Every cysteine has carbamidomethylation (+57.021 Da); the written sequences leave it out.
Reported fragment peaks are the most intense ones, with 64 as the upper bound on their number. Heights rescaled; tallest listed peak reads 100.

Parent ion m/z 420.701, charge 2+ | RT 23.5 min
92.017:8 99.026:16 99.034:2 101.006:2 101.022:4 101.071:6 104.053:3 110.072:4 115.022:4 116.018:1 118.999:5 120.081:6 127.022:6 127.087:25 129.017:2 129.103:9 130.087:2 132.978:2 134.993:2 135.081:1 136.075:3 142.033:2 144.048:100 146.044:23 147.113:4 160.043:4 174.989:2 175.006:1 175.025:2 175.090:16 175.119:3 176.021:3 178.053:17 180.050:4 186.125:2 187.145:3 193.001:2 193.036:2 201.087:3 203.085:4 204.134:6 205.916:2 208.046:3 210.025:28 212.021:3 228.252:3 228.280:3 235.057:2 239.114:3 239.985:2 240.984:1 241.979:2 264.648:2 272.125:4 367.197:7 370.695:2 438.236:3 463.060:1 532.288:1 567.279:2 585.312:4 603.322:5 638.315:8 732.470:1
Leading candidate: AMAEAYGK [90%]
Calculated mass: 839.3847 Da
Explained intensity: 17%
Bond coverage: 6 of 7
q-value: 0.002
Observed mass: 839.387 Da
Peptide ends: one end was not made by the enzyme
Stretches of unproven order: A1-M2
Assignments:
175.090	a2+
129.103	y1-H2O+
638.315	y6+
367.197	y3+
204.134	y2+
203.085	b2+
147.113	y1+
136.075	imm(Y)
438.236	y4+
104.053	imm(M)
186.125	y2-H2O+
567.279	y5+
130.087	y1-NH3+

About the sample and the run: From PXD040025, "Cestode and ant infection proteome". The material is from Temnothorax nylanderi. The protease here was trypsin. MS/MS on Q Exactive HF, fragmentation by HCD.